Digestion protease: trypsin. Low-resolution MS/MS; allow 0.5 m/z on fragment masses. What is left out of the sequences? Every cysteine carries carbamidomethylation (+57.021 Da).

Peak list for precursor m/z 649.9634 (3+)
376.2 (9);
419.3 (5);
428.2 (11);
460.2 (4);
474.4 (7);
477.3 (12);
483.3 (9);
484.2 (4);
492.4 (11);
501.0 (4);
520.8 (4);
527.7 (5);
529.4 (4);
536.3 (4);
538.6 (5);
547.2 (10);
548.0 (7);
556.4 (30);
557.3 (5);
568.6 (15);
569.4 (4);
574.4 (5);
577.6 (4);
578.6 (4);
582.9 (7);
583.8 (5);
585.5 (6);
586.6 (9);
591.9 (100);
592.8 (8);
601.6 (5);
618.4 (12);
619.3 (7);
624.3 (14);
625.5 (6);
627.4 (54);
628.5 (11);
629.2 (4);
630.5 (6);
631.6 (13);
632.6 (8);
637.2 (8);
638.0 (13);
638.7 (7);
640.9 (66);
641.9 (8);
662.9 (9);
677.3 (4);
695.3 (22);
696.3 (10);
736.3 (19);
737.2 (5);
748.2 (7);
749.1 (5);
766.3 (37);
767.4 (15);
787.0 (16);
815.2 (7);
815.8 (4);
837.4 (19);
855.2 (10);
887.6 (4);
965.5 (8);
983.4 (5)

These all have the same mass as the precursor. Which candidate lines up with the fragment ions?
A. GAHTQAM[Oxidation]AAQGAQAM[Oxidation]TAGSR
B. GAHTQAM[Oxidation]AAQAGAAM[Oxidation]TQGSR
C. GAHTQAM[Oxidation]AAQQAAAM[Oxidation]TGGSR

C. Matches (b and y ions) = 16 for A, 20 for B and 24 for C.

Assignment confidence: very high, 99%
Interpreted peaks: 376.2 = y4, 477.3 = y5 +T, 624.3 = y6 +M[Oxidation], 695.3 = y7 +A, 766.3 = y8 +A, 837.4 = y9 +A, 965.5 = y10 +Q, 428.2 = b9(2+), 983.4 = b10 +Q, 492.4 = b10(2+), 556.4 = b11(2+) +Q, 591.9 = b12(2+) +A, 627.4 = b13(2+) +A, 662.9 = b14(2+) +A, 736.3 = b15(2+) +M[Oxidation], 787.0 = b16(2+) +T, 677.3 = y7-H2O, 483.3 = y10(2+) or b10-H2O(2+), 547.2 = y11(2+) or b11-H2O(2+), 618.4 = y13(2+) or b13-H2O(2+), 625.5 = y6 iso1, 767.4 = y8 iso1